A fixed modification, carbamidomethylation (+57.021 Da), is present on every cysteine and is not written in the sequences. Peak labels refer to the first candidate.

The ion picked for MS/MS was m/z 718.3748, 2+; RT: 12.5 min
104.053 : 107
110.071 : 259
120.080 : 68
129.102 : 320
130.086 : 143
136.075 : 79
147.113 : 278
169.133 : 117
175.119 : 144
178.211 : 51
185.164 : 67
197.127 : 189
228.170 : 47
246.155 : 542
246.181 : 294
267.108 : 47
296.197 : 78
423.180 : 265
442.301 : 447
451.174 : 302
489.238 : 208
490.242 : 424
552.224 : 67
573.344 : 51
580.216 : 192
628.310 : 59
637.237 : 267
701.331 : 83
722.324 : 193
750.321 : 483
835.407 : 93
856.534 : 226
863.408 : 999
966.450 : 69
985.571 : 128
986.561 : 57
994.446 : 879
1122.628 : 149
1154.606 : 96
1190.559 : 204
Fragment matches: immonium M = 104.05; immonium H = 110.07; y1-H2O = 129.10; y1-NH3 = 130.09; y1 = 147.11; int PV-CO = 169.13; int PV = 197.13; y2-H2O = 228.17; y2 = 246.18; int HE = 267.11; int PVV = 296.20; a4 = 423.18; y4 = 442.30; b4 = 451.17; a5 = 552.22; y5 = 573.34; b5 = 580.22; b6 = 637.24; a7 = 722.32; b7 = 750.32; a8 = 835.41; y8 = 856.53; b8 = 863.41; a9 = 966.45; y9 = 985.57; b9 = 994.45; y10 = 1122.63; b11 = 1190.56
Candidate sequences:
- (pyro)-QAMHEGLLMPVVK: near certain, 99%
Modifications: cyclisation to pyroglutamate on the N-terminus | Formula: C64H106N16O17S2 | Bonds covered: 9 of 12 | Stretches of unproven order: Q1-M3, P10-V11

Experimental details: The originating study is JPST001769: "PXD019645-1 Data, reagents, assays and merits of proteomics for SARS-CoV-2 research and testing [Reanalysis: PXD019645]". The proteins were cleaved with trypsin. Data were collected on Orbitrap Fusion Lumos.